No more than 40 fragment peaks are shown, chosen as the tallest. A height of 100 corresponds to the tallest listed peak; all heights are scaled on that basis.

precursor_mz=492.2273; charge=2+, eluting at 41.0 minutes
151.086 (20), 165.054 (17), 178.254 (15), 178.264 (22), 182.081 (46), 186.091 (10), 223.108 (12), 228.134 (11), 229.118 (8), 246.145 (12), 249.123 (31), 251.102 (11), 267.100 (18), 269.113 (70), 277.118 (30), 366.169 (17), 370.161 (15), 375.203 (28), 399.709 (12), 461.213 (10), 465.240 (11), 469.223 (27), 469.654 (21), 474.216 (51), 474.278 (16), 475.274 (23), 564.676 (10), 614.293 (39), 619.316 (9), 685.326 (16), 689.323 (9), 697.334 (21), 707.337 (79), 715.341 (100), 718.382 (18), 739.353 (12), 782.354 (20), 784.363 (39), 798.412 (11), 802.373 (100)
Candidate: FESHITSY
P(correct): 0.99
Molecular formula: C45H62N10O15; Precursor error: +0.4 ppm; Intensity explained: 56%; Order not shown by the fragments: F1-E2, S3-I5
Labelled peaks:
* 182.081 = y1
* 249.123 = a2
* 251.102 = y2-H2O
* 269.113 = y2
* 277.118 = b2
* 370.161 = y3
* 614.293 = b5
* 689.323 = y6-H2O
* 697.334 = b6-H2O
* 707.337 = y6
* 715.341 = b6
* 784.363 = b7-H2O
* 802.373 = b7

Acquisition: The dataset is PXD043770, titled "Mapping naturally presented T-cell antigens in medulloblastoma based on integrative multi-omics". The sample was obtained from Homo sapiens. The sample: material: brain tumor tissue; clinical group: medulloblastoma; extract: HLA class I immunoprecipitation (W6/32). Measurement was carried out with no protease digestion. Peptides were fragmented with CID and the spectra were recorded on Orbitrap Fusion Lumos.